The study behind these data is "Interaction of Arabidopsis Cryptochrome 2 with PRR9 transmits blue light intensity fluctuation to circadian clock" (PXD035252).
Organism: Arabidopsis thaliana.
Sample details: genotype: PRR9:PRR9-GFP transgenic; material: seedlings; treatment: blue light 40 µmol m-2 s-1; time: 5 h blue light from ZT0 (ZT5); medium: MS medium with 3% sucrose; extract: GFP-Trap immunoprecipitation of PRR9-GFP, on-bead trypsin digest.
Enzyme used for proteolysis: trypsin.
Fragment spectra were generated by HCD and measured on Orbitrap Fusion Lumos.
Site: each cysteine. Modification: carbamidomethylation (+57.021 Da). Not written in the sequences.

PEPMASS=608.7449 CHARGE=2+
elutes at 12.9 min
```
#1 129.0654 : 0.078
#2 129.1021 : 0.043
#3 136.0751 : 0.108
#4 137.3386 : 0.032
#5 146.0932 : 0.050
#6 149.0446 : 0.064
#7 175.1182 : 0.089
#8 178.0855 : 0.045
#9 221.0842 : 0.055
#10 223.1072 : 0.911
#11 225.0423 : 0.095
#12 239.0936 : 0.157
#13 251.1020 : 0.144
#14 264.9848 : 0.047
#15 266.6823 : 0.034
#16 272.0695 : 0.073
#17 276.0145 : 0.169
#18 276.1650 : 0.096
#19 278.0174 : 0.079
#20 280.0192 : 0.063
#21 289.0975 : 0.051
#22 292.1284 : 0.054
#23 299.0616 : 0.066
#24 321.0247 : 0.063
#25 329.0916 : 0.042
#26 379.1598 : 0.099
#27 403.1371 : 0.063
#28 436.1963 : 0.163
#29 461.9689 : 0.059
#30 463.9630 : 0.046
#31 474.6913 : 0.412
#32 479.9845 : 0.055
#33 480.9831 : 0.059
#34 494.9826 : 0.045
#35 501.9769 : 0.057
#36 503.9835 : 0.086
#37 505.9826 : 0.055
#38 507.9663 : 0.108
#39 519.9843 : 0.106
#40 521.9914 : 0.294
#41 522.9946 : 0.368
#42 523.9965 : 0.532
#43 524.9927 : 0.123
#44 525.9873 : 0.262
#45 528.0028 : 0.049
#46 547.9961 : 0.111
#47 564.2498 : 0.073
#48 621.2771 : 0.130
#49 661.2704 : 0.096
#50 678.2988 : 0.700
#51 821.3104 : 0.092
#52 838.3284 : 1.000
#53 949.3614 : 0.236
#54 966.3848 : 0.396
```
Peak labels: 175.1182 y1 +R | 276.1650 y2 +T | 436.1963 y3 +C | 564.2498 y4 +Q | 621.2771 y5 +G | 678.2988 y6 +G | 838.3284 y7 +C | 966.3848 y8 +Q | 251.1020 b2 +SY | 379.1598 b3 +Q | 661.2704 y6-17 | 949.3614 y8-17 | 474.6913 y8-18^2 | 223.1072 a2 | 289.0975 QC internal | 292.1284 YQ internal | 403.1371 QCGG internal | 136.0751 Y immonium
Call: SYQCGGQCTR (high)
PTMs: only the fixed ones
Matched intensity: 56%
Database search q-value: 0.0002
Observed mass: 1215.475 Da
Residues the ladder does not order: S1-Y2